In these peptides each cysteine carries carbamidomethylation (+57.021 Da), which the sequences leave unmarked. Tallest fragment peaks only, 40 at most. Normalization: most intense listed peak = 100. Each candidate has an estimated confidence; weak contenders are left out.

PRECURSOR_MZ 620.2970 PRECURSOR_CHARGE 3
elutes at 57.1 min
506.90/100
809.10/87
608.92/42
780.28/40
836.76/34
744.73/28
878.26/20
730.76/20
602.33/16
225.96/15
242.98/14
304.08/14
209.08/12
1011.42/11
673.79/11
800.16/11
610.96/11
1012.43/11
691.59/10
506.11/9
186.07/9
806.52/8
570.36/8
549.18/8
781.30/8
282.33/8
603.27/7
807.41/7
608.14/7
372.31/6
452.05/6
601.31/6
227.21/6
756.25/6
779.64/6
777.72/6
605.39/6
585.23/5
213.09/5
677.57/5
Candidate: NQENFSSVLYKENMR
Match confidence: near certain
Elemental formula: C79H123N23O27S
Monoisotopic mass: 1857.8679 Da
Precursor mass error: +0.7 ppm
Backbone bonds with an ion: 6 of 14
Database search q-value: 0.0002
Taxon: Mus musculus
Observed mass: 1857.869 Da
Residues the ladder does not order: N1-Q2, N4-S6, S7-Y10, E12-N13, M14-R15
Identified fragments:
809.10 y13++
744.73 y12++
225.96 b2-NH3
242.98 b2
800.16 y13-H2O++
570.36 y9++
549.18 y4
372.31 b3
777.72 b13++
677.57 y5

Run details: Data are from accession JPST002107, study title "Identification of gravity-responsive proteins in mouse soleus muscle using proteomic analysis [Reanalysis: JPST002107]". The biological source of the sample is Mus musculus. Protease used: trypsin. Spectra were acquired by CID fragmentation; the instrument was LTQ Orbitrap Elite. Fragment tolerance: 0.5 m/z.